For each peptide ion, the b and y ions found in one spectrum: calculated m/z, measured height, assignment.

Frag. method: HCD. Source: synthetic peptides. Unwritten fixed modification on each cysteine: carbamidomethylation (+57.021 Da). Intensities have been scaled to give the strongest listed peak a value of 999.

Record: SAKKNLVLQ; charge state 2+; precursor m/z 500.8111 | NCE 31
productMz=147.0764 i=999 id=y1
productMz=159.0764 i=140 id=b2
productMz=260.1605 i=749 id=y2
productMz=287.1714 i=20 id=b3
productMz=321.7003 i=20 id=b6++
productMz=359.2289 i=30 id=y3
productMz=371.2345 i=130 id=b7++
productMz=415.2664 i=50 id=b4
productMz=421.7766 i=140 id=y7++
productMz=427.7766 i=220 id=b8++
productMz=457.2951 i=50 id=y8++
productMz=529.3093 i=60 id=b5
productMz=642.3933 i=160 id=b6
productMz=714.4509 i=100 id=y6
productMz=741.4617 i=500 id=b7
productMz=842.5458 i=80 id=y7
productMz=854.5458 i=509 id=b8

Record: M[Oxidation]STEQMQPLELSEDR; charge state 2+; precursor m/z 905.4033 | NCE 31
productMz=175.1190 i=80 id=y1
productMz=235.0747 i=180 id=b2
productMz=290.1459 i=60 id=y2
productMz=336.1224 i=20 id=b3
productMz=419.1885 i=20 id=y3
productMz=465.1650 i=30 id=b4
productMz=506.2205 i=130 id=y4
productMz=593.2236 i=70 id=b5
productMz=619.3046 i=150 id=y5
productMz=724.2640 i=80 id=b6
productMz=748.3472 i=110 id=y6
productMz=852.3226 i=20 id=b7
productMz=861.4312 i=40 id=y7
productMz=958.4840 i=999 id=y8
productMz=1086.5426 i=240 id=y9
productMz=1217.5830 i=250 id=y10
productMz=1345.6416 i=130 id=y11
productMz=1474.6842 i=60 id=y12

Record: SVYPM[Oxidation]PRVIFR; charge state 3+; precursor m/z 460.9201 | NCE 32
productMz=175.1190 i=217 id=y1
productMz=187.1077 i=261 id=b2
productMz=394.2505 i=174 id=y6++
productMz=467.7682 i=43 id=y7++
productMz=516.2946 i=999 id=y8++
productMz=534.3398 i=43 id=y4
productMz=597.8262 i=934 id=y9++
productMz=647.3605 i=22 id=y10++

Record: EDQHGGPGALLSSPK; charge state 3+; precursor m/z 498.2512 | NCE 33
productMz=147.1128 i=100 id=y1
productMz=244.1656 i=869 id=y2
productMz=266.1605 i=40 id=y5++
productMz=322.7025 i=30 id=y6++
productMz=331.1976 i=290 id=y3
productMz=389.6594 i=40 id=b8++
productMz=418.2296 i=649 id=y4
productMz=425.1779 i=50 id=b9++
productMz=435.2582 i=50 id=y9++
productMz=510.1943 i=50 id=b4
productMz=531.3137 i=999 id=y5
productMz=560.8091 i=30 id=y12++
productMz=567.2158 i=60 id=b5
productMz=624.2372 i=180 id=b6
productMz=644.3978 i=360 id=y6
productMz=682.3519 i=20 id=y14++
productMz=715.4349 i=100 id=y7
productMz=721.2900 i=20 id=b7
productMz=772.4564 i=170 id=y8
productMz=778.3115 i=160 id=b8
productMz=849.3486 i=350 id=b9
productMz=869.5091 i=20 id=y9
productMz=962.4326 i=100 id=b10
productMz=983.5520 i=20 id=y11

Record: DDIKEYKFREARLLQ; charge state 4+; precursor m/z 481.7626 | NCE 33
productMz=147.0764 i=659 id=y1
productMz=231.0612 i=400 id=b2
productMz=260.1605 i=70 id=y2
productMz=344.1452 i=60 id=b3
productMz=387.5681 i=40 id=y9+++
productMz=441.9226 i=579 id=y10+++
productMz=443.2669 i=70 id=y7++
productMz=472.2402 i=40 id=b4
productMz=484.9368 i=50 id=y11+++
productMz=516.8011 i=949 id=y8++
productMz=517.9353 i=160 id=b12+++
productMz=527.6351 i=809 id=y12+++
productMz=555.6300 i=150 id=b13+++
productMz=565.3298 i=879 id=y13+++
productMz=580.8486 i=549 id=y9++
productMz=593.3247 i=310 id=b14+++
productMz=601.2828 i=180 id=b5
productMz=603.6721 i=450 id=y14+++
productMz=662.3802 i=440 id=y10++
productMz=726.9016 i=999 id=y11++
productMz=790.9490 i=480 id=y12++